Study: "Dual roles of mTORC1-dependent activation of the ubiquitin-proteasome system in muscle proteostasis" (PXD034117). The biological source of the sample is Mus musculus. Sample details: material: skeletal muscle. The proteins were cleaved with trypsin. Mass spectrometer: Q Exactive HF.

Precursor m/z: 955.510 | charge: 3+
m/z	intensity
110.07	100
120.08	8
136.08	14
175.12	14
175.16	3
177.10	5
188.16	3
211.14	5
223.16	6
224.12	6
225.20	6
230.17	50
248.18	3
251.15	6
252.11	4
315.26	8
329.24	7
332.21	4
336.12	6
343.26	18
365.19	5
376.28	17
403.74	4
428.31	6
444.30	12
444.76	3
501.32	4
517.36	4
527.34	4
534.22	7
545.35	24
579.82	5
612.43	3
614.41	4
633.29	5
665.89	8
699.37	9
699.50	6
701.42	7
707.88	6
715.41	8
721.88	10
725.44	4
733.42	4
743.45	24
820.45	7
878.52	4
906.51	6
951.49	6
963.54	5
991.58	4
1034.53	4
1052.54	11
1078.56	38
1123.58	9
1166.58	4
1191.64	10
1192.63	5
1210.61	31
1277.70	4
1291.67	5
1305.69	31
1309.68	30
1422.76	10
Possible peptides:
  [TMT6plex]-LTTPTYGDLNHLVSATMSGVTTSLR 99%
PTMs: a TMT 6/10/11-plex tag on the N-terminus | Chemical formula: C121[13C]4H207N32[15N]O41S | Bond coverage: 18 of 24 | Neutral mass: 2863.508 Da | Stretches of unproven order: P4-T5, G19-L24
Assignments: y1 175.12, y7 733.42, y8 820.45, y9 951.49, y10 1052.54, y11 1123.58, y12 1210.61, y13 1309.68, y14 1422.76, b1 343.26, b2 444.30, b3 545.35, b5 743.45, b6 906.51, b7 963.54, b8 1078.56, b9 1191.64, b10 1305.69, b11(2+) 721.88, y7-18 715.41, y10-18 1034.53, y13-18 1291.67, b3-18 527.34, b5-18 725.44, a1 315.26, a3 517.36, a6 878.52, a10 1277.70, internal HL-28 223.16, internal NH-28 224.12, internal HL 251.15, internal NH 252.11, internal YGD 336.12, internal LNH 365.19, internal PTYGD 534.22, immonium H 110.07, immonium Y 136.08, intact tag 230.17